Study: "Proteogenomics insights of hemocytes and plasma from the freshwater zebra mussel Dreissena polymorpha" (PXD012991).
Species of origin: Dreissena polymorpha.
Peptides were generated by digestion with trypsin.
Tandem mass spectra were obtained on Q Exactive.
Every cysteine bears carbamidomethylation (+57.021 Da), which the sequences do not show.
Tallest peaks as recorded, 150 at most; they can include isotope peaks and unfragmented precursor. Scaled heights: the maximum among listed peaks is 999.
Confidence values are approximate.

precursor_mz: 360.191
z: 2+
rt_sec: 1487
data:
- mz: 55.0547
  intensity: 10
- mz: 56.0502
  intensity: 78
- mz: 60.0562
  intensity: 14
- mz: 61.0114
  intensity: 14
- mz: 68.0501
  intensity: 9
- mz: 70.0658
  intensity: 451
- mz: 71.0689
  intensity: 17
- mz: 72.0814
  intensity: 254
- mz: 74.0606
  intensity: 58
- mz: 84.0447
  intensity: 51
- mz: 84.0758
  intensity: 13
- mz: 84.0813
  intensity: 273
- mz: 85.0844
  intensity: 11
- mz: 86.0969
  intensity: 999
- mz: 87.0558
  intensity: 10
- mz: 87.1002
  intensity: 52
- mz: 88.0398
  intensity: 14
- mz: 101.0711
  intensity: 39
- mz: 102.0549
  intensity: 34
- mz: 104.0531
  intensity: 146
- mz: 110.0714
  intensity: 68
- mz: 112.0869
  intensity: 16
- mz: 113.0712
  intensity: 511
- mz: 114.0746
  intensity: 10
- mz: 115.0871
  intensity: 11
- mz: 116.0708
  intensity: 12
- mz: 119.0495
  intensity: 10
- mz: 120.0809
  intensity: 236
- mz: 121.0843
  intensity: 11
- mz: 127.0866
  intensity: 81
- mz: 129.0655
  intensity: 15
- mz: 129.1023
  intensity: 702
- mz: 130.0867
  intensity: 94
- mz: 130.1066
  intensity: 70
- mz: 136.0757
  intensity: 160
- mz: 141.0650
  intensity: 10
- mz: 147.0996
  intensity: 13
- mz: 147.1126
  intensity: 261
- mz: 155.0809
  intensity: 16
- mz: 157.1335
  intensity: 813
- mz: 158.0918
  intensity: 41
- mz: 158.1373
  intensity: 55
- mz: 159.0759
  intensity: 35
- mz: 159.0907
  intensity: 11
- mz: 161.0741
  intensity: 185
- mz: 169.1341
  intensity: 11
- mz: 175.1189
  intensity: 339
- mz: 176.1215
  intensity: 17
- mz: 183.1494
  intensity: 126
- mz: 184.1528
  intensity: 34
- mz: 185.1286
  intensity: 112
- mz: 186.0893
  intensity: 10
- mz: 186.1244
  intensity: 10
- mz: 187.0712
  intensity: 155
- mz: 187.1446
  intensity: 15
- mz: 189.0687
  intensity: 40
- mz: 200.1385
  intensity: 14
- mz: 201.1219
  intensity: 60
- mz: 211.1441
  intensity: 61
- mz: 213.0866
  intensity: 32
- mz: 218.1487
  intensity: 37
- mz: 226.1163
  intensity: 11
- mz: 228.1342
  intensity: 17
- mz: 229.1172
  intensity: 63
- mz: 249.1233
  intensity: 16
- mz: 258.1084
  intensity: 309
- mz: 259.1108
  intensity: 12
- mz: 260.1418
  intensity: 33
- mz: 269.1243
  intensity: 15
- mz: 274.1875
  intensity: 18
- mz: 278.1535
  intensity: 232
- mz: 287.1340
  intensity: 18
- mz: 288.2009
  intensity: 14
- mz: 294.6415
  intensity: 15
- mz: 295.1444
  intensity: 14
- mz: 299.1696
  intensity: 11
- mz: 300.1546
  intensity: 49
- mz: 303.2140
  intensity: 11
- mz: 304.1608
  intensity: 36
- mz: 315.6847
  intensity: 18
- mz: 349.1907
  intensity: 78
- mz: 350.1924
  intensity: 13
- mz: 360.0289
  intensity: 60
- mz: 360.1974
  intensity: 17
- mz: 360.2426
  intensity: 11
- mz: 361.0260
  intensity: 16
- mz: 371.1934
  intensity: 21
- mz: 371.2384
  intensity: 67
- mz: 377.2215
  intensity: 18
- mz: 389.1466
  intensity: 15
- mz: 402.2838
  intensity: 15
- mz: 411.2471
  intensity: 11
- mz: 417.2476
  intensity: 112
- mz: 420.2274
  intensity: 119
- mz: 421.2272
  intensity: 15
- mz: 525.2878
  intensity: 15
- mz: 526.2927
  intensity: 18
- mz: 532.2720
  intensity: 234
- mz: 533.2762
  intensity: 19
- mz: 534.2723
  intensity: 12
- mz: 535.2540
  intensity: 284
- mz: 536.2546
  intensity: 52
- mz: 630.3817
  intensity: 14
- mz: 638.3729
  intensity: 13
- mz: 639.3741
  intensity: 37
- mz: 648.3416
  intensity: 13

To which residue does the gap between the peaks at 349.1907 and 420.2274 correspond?
The gap comes to 71.0367. The residue that fits is alanine (A), residue mass 71.0371.

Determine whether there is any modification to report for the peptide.
No modifications to list.

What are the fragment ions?
147.11 [y1 +K], 278.15 [y2 +M], 349.19 [y3 +A], 420.23 [y4 +A], 535.25 [y5 +D], 648.34 [y6 +L], 185.13 [b2 +AL], 300.15 [b3 +D], 371.19 [b4 +A], 129.10 [y1-H2O], 130.09 [y1-NH3], 260.14 [y2-H2O], 157.13 [a2], 258.11 [DAA internal], 389.15 [DAAM internal], 84.08 [imm K-NH3], 86.10 [imm L/I], 88.04 [imm D], 104.05 [imm M], 85.08 [imm K-NH3 M+1], 87.10 [imm L/I M+1], 130.11 [y1-H2O M+1], 158.14 [a2 M+1], 259.11 [DAA internal M+1], 350.19 [y3 M+1], 421.23 [y4 M+1], 536.25 [y5 M+1]

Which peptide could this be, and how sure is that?
ALDAAMK
Conf.: confident, 99%
Alternative assignments: none in contention

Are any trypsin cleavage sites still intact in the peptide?
None present.

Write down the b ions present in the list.
b2, b3 and b4.